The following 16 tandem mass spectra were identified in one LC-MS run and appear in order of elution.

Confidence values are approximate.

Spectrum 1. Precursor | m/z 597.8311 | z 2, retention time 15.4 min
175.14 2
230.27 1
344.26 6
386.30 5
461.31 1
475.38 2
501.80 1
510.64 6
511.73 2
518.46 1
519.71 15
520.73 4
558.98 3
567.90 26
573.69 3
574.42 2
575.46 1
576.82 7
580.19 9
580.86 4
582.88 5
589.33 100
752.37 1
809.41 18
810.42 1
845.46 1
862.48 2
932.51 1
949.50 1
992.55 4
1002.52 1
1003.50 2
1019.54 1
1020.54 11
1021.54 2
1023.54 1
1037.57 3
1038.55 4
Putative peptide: (+229.16)-RGFSANSAR - 0.99
Modified residues: a TMT 6/10/11-plex tag on the N-terminus
Matched peaks:
809.41  y8
1020.54  b8
386.30  b1
992.55  a8
475.38  b7++
1021.54  b8 13C
862.48  b6
175.14  y1
949.50  b7
810.42  y8 13C
1002.52  b8-H2O

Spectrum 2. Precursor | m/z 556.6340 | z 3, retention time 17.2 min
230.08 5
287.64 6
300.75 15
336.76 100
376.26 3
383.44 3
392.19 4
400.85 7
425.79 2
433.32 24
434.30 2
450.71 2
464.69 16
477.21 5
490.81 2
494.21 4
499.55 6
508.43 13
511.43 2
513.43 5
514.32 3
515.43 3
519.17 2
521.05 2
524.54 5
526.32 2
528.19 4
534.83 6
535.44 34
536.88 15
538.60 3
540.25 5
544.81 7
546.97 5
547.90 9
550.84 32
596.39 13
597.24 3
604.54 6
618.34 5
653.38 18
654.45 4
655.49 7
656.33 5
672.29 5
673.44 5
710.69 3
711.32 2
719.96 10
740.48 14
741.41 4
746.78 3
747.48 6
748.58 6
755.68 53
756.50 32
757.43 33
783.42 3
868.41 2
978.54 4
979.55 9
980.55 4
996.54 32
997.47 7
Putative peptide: (+229.16)-GRGGDQQSGYGK(+229.16) - 0.99
Modified residues: a TMT 6/10/11-plex tag on the N-terminus and a TMT 6/10/11-plex tag on K12
Matched peaks:
336.76  b5++
996.54  y7
550.84  prec-H2O+++
433.32  y2
653.38  y4
464.69  b7++
536.88  b9++
740.48  y5
508.43  b8++
596.39  y3
979.55  y7-NH3
400.85  b6++
672.29  b5
618.34  b10++
978.54  y7-H2O
741.41  y5 13C
980.55  y7-NH3 13C
376.26  y1
597.24  y3 13C
868.41  y6
434.30  y2 13C

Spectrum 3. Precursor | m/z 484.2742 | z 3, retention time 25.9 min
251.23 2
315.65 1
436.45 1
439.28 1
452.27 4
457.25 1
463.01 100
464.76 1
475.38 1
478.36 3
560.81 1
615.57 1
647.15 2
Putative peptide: (+229.16)-RDEQLGM(+15.99)K(+229.16) - 0.90
Modified residues: a TMT 6/10/11-plex tag on the N-terminus, oxidation on M7 and a TMT 6/10/11-plex tag on K8
Matched peaks:
478.36  prec-H2O+++

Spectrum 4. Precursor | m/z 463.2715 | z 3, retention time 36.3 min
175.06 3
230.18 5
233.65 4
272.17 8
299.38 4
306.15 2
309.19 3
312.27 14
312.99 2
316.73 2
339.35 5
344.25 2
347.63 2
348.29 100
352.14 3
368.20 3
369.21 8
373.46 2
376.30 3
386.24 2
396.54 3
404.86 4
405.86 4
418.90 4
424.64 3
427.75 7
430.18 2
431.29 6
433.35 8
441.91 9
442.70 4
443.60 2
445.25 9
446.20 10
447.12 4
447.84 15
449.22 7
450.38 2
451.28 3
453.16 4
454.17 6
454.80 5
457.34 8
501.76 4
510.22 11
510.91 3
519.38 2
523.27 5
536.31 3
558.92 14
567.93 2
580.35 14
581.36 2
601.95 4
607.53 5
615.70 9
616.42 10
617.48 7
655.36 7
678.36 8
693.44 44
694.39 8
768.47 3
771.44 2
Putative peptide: (+229.16)-RPPDLGGPPPR - 0.99
Modified residues: a TMT 6/10/11-plex tag on the N-terminus
Matched peaks:
348.29  b4++
693.44  y7
580.35  y6 or b3
558.92  b9++
510.22  b8++
369.21  y3
694.39  y7 13C
678.36  b4-NH3
272.17  y2
449.22  y4-NH3
523.27  y5
175.06  y1
386.24  b1
450.38  y4-NH3 13C

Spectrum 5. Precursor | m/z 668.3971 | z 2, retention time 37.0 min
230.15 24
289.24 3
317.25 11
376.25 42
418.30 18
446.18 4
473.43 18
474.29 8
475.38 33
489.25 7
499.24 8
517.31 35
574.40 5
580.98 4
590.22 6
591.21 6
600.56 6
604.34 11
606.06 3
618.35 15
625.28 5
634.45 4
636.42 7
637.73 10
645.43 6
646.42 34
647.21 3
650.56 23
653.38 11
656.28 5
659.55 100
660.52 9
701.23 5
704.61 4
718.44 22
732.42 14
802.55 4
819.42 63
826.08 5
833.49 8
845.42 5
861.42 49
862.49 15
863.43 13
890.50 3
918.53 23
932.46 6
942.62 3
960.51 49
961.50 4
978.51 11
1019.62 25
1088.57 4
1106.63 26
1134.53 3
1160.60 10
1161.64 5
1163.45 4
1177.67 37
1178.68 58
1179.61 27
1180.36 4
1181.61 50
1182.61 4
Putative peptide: (+229.16)-STVTNEVK(+229.16) - 0.99
Modified residues: a TMT 6/10/11-plex tag on the N-terminus and a TMT 6/10/11-plex tag on K8
Matched peaks:
659.55  prec-H2O++
819.42  y5
960.51  b7
861.42  b6
376.25  y1
517.31  b3
475.38  y2
1019.62  y7
918.53  y6
718.44  y4
418.30  b2
618.35  b4
862.49  b6 13C
732.42  b5
317.25  b1
604.34  y3
499.24  b3-H2O
833.49  a6
489.25  a3
961.50  b7 13C
289.24  a1
942.62  b7-H2O

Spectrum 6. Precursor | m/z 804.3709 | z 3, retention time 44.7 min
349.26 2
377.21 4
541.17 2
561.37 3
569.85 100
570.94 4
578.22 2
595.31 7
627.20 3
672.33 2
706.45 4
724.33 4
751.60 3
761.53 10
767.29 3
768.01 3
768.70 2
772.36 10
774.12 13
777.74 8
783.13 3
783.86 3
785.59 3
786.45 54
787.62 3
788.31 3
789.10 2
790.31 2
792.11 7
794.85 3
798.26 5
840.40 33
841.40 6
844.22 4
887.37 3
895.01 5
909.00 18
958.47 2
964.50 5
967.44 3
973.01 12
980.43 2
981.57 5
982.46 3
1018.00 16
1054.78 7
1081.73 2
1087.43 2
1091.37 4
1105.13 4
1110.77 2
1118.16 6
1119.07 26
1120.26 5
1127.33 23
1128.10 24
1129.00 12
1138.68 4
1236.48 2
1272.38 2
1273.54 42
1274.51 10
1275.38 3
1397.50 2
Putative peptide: (+229.16)-FTC(+57.02)SDC(+57.02)SADGK(+229.16)EQYER - 0.99
Modified residues: a TMT 6/10/11-plex tag on the N-terminus, carbamidomethylation on C3, carbamidomethylation on C6 and a TMT 6/10/11-plex tag on K11
Matched peaks:
569.85  y7++
786.45  y11++
1273.54  b9
840.40  b5
1119.07  b15++
909.00  b12++
1018.00  y15++
973.01  b13++
1274.51  b9 13C
595.31  y4
841.40  b5 13C
377.21  b1
724.33  y5
1138.68  y7
967.44  y14++
887.37  y13++
349.26  a1
1081.73  y6
1087.43  b7

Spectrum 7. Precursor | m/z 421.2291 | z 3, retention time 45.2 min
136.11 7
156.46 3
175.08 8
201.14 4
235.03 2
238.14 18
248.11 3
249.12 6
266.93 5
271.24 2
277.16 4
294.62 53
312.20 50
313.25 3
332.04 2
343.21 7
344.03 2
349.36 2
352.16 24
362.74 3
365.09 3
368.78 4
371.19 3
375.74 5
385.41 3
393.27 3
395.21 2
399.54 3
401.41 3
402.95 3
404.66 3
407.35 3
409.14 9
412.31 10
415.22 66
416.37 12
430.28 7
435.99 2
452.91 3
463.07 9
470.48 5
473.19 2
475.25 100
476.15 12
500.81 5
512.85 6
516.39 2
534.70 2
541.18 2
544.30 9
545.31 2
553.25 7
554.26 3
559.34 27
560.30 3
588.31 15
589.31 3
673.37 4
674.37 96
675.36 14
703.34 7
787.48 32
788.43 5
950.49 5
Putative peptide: (+229.16)-LSEDLYHR - 0.99
Modified residues: a TMT 6/10/11-plex tag on the N-terminus
Matched peaks:
475.25  y3
674.37  b4
415.22  prec-H2O+++
294.62  y4++
312.20  y2
787.48  b5
559.34  b3
352.16  y5++
238.14  y3++
588.31  y4
675.36  b4 13C
476.15  y3 13C
412.31  b2-H2O
544.30  b7++
175.08  y1
136.11  Imm-Y
430.28  b2
343.21  b1
703.34  y5
950.49  b6
788.43  b5 13C
560.30  b3 13C
589.31  y4 13C

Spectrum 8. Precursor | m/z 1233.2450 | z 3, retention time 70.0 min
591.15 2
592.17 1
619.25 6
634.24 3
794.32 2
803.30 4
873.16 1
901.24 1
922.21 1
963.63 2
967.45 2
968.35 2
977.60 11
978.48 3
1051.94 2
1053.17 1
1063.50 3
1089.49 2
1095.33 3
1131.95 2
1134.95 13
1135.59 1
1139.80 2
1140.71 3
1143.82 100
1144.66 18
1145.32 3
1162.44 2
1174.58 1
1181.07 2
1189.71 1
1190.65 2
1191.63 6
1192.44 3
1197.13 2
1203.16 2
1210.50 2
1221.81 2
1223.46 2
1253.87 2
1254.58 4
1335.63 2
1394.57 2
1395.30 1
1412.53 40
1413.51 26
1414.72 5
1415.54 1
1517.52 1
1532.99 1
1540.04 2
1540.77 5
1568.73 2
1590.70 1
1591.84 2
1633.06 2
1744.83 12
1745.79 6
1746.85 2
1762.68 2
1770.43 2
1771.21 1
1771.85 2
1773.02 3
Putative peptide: (+229.16)-SSSQPSSC(+57.02)C(+57.02)SDPSK(+229.16)PGGNVEGATQSLAEQMR - 0.99
Modified residues: a TMT 6/10/11-plex tag on the N-terminus, carbamidomethylation on C8, carbamidomethylation on C9 and a TMT 6/10/11-plex tag on K14
Matched peaks:
1143.82  y20++
1412.53  b11
1413.51  b11 13C
1134.95  y20-H2O++ or y20-NH3++
1744.83  y17
977.60  b14++
1745.79  y17 13C
1191.63  y11
619.25  b4
803.30  b6
1095.33  y19++
634.24  y5
1063.50  y9
1540.04  y27++
1590.70  y15

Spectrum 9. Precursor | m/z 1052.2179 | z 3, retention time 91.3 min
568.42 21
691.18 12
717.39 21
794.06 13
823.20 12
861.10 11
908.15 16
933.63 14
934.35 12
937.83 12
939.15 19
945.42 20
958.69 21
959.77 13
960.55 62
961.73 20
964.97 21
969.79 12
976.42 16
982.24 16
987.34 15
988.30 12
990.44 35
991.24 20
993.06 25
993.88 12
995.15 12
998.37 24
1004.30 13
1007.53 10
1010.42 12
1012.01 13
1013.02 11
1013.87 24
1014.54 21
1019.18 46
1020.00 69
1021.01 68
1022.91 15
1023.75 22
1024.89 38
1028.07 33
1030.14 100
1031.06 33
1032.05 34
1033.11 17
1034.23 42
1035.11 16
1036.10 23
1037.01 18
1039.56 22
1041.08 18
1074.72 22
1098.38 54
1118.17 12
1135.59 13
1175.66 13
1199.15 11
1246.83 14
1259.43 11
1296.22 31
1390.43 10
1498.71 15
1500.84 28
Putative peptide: (+229.16)-GFVASSK(+229.16)PSNGC(+57.02)SELTNPEAVMGK(+229.16) - 0.90
Modified residues: a TMT 6/10/11-plex tag on the N-terminus, a TMT 6/10/11-plex tag on K7, carbamidomethylation on C12 and a TMT 6/10/11-plex tag on K24
Matched peaks:
960.55  y7
1098.38  b17++
990.44  b15++
1032.05  b16-H2O++
1296.22  b21++
1074.72  y8
568.42  b7++
717.39  b10++ or y5-NH3
961.73  y7 13C
1041.08  b16++
1246.83  b20++
1135.59  b7
1175.66  y9
1010.42  y17++
934.35  b14++
1390.43  b23++

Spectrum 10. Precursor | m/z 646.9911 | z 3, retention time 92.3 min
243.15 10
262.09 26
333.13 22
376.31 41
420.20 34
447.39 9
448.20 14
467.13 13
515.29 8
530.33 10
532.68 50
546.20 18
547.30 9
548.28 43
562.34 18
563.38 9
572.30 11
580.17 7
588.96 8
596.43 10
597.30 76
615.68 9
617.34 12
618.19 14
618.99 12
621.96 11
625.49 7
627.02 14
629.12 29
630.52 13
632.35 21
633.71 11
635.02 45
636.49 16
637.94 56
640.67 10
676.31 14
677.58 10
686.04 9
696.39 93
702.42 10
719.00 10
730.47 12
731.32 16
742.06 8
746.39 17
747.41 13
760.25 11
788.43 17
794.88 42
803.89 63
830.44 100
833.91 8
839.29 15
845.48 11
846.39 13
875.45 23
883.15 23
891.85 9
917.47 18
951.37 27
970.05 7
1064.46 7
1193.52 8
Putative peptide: (+229.16)-GDDPSSYLEVVQSASR - 0.99
Modified residues: a TMT 6/10/11-plex tag on the N-terminus
Matched peaks:
830.44  b14-H2O++
696.39  b11++
597.30  b9++
803.89  b13++
637.94  b10-H2O++
532.68  b8++
548.28  y5
794.88  b13-H2O++
420.20  y4
951.37  b7
262.09  y2
883.15  b15++
875.45  y8
333.13  y3
746.39  y7
788.43  b6
1193.52  b9
1064.46  b8

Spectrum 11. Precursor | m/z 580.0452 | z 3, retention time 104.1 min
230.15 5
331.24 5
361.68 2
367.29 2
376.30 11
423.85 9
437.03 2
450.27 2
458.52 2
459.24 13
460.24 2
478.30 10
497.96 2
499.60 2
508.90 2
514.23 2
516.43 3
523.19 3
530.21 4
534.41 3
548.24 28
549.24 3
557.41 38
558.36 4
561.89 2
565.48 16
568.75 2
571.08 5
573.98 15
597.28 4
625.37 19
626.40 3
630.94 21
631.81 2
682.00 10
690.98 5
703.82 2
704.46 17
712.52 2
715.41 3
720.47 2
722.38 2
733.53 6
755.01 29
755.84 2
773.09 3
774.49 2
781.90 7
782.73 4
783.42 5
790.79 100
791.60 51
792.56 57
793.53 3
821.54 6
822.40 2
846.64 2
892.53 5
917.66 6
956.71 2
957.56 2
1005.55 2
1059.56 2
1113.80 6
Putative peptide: (+229.16)-TFFPVALK(+229.16)K(+229.16) - 0.99
Modified residues: a TMT 6/10/11-plex tag on the N-terminus, a TMT 6/10/11-plex tag on K8 and a TMT 6/10/11-plex tag on K9
Matched peaks:
557.41  y6++
630.94  y7++
625.37  b3
704.46  y8++ or b4-H2O
573.98  prec-H2O+++
459.24  y4++
376.30  y1
682.00  b8++
478.30  b2
423.85  y3++
1113.80  y6
917.66  y4
821.54  b5
733.53  y2
892.53  b6
331.24  b1
626.40  b3 13C
722.38  b4
367.29  y2++
1005.55  b7
508.90  y5++
846.64  y3
822.40  b5 13C

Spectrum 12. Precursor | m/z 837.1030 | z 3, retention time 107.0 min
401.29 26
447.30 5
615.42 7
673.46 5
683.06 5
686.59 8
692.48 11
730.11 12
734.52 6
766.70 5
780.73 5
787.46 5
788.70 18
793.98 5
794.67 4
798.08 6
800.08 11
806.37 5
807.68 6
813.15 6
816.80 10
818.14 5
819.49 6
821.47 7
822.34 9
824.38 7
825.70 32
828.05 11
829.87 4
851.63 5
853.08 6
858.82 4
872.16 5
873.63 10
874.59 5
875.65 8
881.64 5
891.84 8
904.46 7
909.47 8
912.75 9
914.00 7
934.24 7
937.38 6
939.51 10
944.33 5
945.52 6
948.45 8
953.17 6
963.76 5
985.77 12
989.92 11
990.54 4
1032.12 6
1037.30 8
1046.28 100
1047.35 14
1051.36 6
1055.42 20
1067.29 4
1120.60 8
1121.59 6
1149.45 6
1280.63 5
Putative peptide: (+229.16)-FLTTPGC(+57.02)NPQLTYTATLPER - 0.90
Modified residues: a TMT 6/10/11-plex tag on the N-terminus and carbamidomethylation on C7
Matched peaks:
1046.28  b17-H2O++
401.29  y3
1055.42  b17++
730.11  b11++
692.48  b4
912.75  b14++
909.47  y16++
1120.60  b8
615.42  y5
1121.59  b8 13C
787.46  y7
673.46  b10++
1067.29  y19++

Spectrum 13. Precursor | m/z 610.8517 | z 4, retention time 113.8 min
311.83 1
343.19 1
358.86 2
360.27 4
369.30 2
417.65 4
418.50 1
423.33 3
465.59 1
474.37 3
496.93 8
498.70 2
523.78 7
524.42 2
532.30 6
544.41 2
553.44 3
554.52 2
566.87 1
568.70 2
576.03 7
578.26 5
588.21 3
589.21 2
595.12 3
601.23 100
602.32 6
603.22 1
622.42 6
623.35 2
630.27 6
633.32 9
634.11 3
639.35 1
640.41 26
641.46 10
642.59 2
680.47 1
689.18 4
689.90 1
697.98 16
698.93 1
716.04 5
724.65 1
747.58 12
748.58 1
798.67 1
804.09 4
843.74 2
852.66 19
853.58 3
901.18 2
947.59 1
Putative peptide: (+229.16)-LPLSPPLVEDSAFEPSRK(+229.16) - 0.99
Modified residues: a TMT 6/10/11-plex tag on the N-terminus and a TMT 6/10/11-plex tag on K18
Matched peaks:
601.23  y14+++
640.41  b4
852.66  y13++
697.98  y10++
747.58  y11++
641.46  b4 13C
633.32  y9++
496.93  y6++
622.42  b4-H2O
804.09  y12++
553.44  b3
901.18  y14++
358.86  y4++
623.35  b4-H2O 13C

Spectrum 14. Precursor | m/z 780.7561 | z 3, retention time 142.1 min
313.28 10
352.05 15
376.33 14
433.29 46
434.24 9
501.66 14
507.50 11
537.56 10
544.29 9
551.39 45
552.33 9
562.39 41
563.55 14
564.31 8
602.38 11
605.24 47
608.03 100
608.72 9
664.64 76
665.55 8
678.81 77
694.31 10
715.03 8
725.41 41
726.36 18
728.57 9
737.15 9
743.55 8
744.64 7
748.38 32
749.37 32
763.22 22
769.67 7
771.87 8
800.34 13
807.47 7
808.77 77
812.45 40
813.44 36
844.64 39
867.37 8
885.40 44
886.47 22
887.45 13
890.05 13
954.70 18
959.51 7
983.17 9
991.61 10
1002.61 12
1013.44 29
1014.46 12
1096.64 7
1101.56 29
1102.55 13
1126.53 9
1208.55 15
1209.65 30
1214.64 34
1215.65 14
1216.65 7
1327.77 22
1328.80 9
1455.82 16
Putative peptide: (+229.16)-SLEQLSDVILQC(+57.02)YEGK(+229.16) - 0.99
Modified residues: a TMT 6/10/11-plex tag on the N-terminus, carbamidomethylation on C12 and a TMT 6/10/11-plex tag on K16
Matched peaks:
608.03  b9++
808.77  b12++
664.64  b10++
433.29  y2
551.39  b8++
885.40  y5
562.39  y3
725.41  y4
1214.64  b9
1013.44  y6
1101.56  b8
886.47  y5 13C
1327.77  b10
726.36  y4 13C
954.70  b14++
1455.82  b11
563.55  y3 13C
1215.65  b9 13C
376.33  y1
800.34  b5
1102.55  b8 13C
890.05  b13++
1014.46  y6 13C
1002.61  b7
507.50  y6++
983.17  b15++
544.29  y3-H2O
1126.53  y7
728.57  b11++
434.24  y2 13C
1328.80  b10 13C
867.37  y5-H2O

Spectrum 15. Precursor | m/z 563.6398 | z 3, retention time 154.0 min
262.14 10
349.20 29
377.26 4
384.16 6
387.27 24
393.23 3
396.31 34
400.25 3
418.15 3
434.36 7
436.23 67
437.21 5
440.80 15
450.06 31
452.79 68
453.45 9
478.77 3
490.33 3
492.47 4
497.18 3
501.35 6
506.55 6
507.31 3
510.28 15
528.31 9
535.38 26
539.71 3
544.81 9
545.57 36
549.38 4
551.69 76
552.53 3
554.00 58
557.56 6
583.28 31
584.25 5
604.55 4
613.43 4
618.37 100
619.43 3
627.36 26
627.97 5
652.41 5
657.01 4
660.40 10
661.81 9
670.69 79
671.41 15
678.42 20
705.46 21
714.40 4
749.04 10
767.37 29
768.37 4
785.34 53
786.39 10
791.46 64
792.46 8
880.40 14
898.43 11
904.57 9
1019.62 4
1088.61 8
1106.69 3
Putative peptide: (+229.16)-FLSTLLDSFSSSR - 0.99
Modified residues: a TMT 6/10/11-plex tag on the N-terminus
Matched peaks:
618.37  b9-H2O++
670.69  b10++
452.79  b6++
436.23  y4
791.46  b5
554.00  b8++
785.34  y7
396.31  b5++
450.06  y8++
583.28  y5
349.20  y3
767.37  y7-H2O
627.36  b9++
705.46  b11-H2O++
678.42  b4
510.28  b7++
440.80  y8-H2O++
880.40  y8-H2O
898.43  y8
749.04  b12-H2O++
262.14  y2
786.39  y7 13C
660.40  b4-H2O
661.81  b10-H2O++
544.81  b8-H2O++
904.57  b6
792.46  b5 13C
1088.61  b8-H2O
384.16  y7-H2O++
501.35  b7-H2O++
437.21  y4 13C
584.25  y5 13C
549.38  a3
377.26  b1
657.01  y12++
714.40  b11++
1019.62  b7
393.23  y7++
490.33  b2
418.15  y4-H2O
1106.69  b8

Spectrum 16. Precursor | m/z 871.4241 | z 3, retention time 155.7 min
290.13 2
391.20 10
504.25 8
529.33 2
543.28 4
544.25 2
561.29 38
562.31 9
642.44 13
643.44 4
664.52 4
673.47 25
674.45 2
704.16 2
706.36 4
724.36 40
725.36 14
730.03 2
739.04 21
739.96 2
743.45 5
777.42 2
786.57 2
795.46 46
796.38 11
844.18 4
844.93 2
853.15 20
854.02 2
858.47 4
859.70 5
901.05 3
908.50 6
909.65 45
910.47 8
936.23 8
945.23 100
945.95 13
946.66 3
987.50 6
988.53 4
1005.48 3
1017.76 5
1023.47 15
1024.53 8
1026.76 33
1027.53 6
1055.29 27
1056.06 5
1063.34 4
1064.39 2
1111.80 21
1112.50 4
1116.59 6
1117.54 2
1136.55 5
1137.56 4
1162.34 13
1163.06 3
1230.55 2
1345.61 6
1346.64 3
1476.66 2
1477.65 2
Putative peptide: (+229.16)-LDAITDEENDMLDLAYGLTDR - 0.99
Modified residues: a TMT 6/10/11-plex tag on the N-terminus
Matched peaks:
945.23  b15++
795.46  y7 or b12++
909.65  b14++
724.36  y6
561.29  y5
1026.76  b16++
1055.29  b17++
673.47  b10++
1111.80  b18++
739.04  b11++
853.15  b13++
1023.47  y9
725.36  y6 13C
1162.34  b19++
642.44  b4
391.20  y3
562.31  y5 13C
504.25  y4
1024.53  y9 13C
908.50  y8
1345.61  b10
987.50  b7
1116.59  b8
743.45  b5
1136.55  y10
858.47  b6
1137.56  y10 13C
643.44  b4 13C
706.36  y6-H2O
988.53  b7 13C
543.28  y5-H2O
1346.64  b10 13C
1005.48  y9-H2O
777.42  y7-H2O
529.33  b3
1230.55  b9
290.13  y2
1117.54  b8 13C
730.03  b11-H2O++
1476.66  b11
1477.65  b11 13C

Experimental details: The biological source of the sample is Homo sapiens. Conditions of this sample: fraction: 18. The proteins had been digested by trypsin. The instrument was Orbitrap Fusion Lumos, and the fragmentation method was CID. Fragment masses are of low resolution, good to about 0.5 m/z.